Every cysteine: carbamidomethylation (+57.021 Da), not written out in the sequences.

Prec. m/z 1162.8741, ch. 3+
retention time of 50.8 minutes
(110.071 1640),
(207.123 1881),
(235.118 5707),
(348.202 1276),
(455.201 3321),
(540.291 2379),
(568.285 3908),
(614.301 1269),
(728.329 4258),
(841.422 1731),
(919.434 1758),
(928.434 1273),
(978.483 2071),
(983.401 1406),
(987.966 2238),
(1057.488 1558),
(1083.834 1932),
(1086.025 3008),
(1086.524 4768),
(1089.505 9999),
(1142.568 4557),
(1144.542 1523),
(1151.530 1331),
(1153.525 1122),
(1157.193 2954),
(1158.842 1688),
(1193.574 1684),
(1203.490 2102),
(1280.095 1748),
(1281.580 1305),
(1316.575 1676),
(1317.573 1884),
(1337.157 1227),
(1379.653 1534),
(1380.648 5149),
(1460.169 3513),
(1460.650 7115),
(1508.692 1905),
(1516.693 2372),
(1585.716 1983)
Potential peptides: {"GYPHLCSICDLPVHSNKEWSQHINGASHSR": "90%"}
Theoretical neutral mass: 3485.6106 Da | Matched intensity: 68% | Protein match: Matrin-3 (MATR3, P43243) | Measured neutral mass: 3485.600 Da
Peak annotations:
614.301 → y6
841.422 → y8
978.483 → y9
1193.574 → y11
1379.653 → y12
1508.692 → y13
919.434 → y16++
987.966 → y17++
1086.025 → y19++
1142.568 → y20++
1280.095 → y22++
1460.169 → y25++
455.201 → b4
568.285 → b5
928.434 → b8
1203.490 → b10
1316.575 → b11
1089.505 → y10-NH3
540.291 → a5
1157.193 → prec-NH3+++
207.123 → int(PH-CO)
235.118 → int(PH)
348.202 → int(PHL)
110.071 → H immonium
1086.524 → y19++ M+1
1317.573 → b11 M+1

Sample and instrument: Taxonomy: Homo sapiens. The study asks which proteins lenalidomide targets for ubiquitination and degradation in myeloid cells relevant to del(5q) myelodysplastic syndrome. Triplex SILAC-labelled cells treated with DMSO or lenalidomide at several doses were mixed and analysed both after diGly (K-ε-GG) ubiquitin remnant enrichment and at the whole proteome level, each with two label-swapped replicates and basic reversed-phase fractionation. Experimental condition: extract: whole proteome; method: triplex SILAC (light/medium/heavy), basic reversed-phase fractionation, Q Exactive; silac mix: light lenalidomide 1 uM, medium lenalidomide 10 uM, heavy DMSO; fraction: 17. The digestion used trypsin. Fragment ions were generated by HCD.